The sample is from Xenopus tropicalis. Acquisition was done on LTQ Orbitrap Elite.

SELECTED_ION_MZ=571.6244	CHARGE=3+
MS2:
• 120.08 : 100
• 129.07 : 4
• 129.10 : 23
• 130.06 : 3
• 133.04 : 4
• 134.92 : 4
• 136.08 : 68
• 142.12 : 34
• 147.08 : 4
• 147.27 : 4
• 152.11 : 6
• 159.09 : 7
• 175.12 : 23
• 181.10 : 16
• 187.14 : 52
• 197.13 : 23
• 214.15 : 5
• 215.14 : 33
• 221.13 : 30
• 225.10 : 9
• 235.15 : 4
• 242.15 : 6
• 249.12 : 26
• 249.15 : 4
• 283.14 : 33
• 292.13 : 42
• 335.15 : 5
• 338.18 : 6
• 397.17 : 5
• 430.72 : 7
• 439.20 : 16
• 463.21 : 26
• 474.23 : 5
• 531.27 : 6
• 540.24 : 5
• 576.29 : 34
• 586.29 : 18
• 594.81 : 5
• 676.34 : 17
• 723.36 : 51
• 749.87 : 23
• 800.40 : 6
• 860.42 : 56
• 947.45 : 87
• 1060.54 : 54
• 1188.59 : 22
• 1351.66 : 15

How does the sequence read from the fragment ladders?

The precursor, m/z 571.6244 with charge state 3+, has neutral mass 1711.851 Da.

The y series goes from the C-terminus, and its starting value is water plus a proton (19.018):
y1 175.12: +156.10 = R
y2 335.15: +160.03 = C(+57.02)
y3 463.21: +128.06 = Q
y4 576.29: +113.08 = L/I
y5 723.36: +147.07 = F
y6 860.42: +137.06 = H
y7 947.45: +87.03 = S
y8 1060.54: +113.09 = L/I
y9 1188.59: +128.05 = Q
y10 1351.66: +163.07 = Y
From the final y ion to the full peptide (MH+): 361.20 = residues not identified by this step

The steps fix [gap 361.20]YQLSHFLQC[+57.0215]R, where a mass stands for residues that they leave open. L is written for L/I.

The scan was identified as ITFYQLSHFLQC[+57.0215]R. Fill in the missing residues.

ITF weighs 361.200, for the gap of 361.20.
Total: 1711.850 Da calculated, 1711.851 Da from the precursor.

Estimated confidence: secure
Peak labels: 175.12 y1, 335.15 y2, 463.21 y3, 576.29 y4, 723.36 y5, 860.42 y6, 430.72 y6^2+, 947.45 y7, 474.23 y7^2+, 1060.54 y8, 1188.59 y9, 594.81 y9^2+, 1351.66 y10, 676.34 y10^2+, 749.87 y11^2+, 800.40 y12^2+, 215.14 b2, 586.29 y9-NH3^2+, 197.13 b2-H2O, 187.14 a2, 214.15 int. QL-CO, 221.13 int. TF-CO, 225.10 int. SH, 242.15 int. QL, 249.12 int. TF, 292.13 int. YQ, 338.18 int. LSH, 439.20 int. FYQ, 540.24 int. TFYQ, 120.08 F immonium, 133.04 C(cam) immonium, 136.08 Y immonium